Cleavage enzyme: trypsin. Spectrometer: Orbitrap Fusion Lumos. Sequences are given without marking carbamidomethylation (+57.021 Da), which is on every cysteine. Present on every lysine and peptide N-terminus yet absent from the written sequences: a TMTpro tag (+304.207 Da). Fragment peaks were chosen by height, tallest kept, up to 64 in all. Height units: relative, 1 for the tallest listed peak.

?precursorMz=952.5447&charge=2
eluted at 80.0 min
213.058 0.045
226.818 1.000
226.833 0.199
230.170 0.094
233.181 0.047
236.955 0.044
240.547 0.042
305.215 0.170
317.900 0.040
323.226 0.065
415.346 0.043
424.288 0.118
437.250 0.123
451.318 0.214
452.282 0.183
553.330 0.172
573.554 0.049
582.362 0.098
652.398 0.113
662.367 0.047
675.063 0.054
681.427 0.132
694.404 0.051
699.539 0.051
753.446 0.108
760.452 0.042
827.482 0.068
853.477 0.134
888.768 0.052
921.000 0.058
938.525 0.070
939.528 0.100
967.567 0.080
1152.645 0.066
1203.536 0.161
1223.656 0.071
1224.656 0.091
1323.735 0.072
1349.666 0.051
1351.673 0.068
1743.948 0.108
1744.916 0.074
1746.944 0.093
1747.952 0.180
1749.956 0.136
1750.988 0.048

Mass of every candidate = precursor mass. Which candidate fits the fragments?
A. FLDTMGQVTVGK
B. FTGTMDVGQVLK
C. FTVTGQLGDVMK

C.

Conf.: near certain, 99%
Identified fragments:
  305.22 tag ion
  424.29 a1
  451.32 y1
  452.28 b1
  553.33 b2
  582.36 y2
  652.40 b3
  681.43 y3
  753.45 b4
  853.48 y5
  938.53 b6
  1223.66 b9
  1224.66 b9 M+1